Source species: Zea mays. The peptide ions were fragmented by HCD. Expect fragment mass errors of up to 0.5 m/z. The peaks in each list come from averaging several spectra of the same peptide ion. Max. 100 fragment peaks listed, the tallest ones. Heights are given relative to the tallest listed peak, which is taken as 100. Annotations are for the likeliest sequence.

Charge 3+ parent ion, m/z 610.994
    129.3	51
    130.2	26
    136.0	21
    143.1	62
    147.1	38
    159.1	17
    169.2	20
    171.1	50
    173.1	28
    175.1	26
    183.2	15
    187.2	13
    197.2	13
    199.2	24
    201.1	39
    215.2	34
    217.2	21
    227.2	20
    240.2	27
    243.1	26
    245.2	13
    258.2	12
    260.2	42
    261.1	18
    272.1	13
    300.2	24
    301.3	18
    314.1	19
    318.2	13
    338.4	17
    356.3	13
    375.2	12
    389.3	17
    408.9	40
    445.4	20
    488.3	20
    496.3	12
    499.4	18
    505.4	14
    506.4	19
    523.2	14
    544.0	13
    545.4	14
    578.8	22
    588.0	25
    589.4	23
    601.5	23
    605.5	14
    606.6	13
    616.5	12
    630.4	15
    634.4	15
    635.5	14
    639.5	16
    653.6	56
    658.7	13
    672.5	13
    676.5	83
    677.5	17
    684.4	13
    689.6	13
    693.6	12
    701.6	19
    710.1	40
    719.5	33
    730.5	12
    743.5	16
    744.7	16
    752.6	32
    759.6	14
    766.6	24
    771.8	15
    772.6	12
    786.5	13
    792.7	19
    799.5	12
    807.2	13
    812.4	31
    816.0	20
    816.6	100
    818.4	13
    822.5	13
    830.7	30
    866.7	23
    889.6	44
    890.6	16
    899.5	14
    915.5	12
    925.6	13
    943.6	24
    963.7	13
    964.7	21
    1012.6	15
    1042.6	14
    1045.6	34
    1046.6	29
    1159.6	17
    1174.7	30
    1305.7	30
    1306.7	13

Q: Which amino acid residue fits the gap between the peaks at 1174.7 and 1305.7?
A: Gap 131.0: methionine (M), residue mass 131.0.

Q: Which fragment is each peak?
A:
- 143.1: a2
- 653.6: y11^2+
- 171.1: b2
- 889.6: y7
- 260.2: y2
- 710.1: y12^2+
- 147.1: y1
- 1045.6: y9
- 752.6: y6
- 830.7: y14^2+
- 1305.7: y11
- 1174.7: y10
- 588.0: y10^2+
- 300.2: b3
- 766.6: y13^2+
- 866.7: y15^2+
- 589.4: y5
- 488.3: y4
- 445.4: y7^2+
- 389.3: y3
- 890.6: y7 M+1
- 523.2: y9^2+
- 786.5: b7
- 1306.7: y11 M+1
- 672.5: b12^2+

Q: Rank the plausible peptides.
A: VAELLMEGVHYTVELK
Confidence: 0.99
Next best: n/a

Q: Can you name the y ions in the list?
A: y1, y2, y3, y4, y5, y6, y7, y9, y10, y11, y12, y13, y14 and y15.

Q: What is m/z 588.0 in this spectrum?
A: Peak m/z 588.0 -> y10^2+: the last 10 residues (EGVHYTVELK), charge 2+.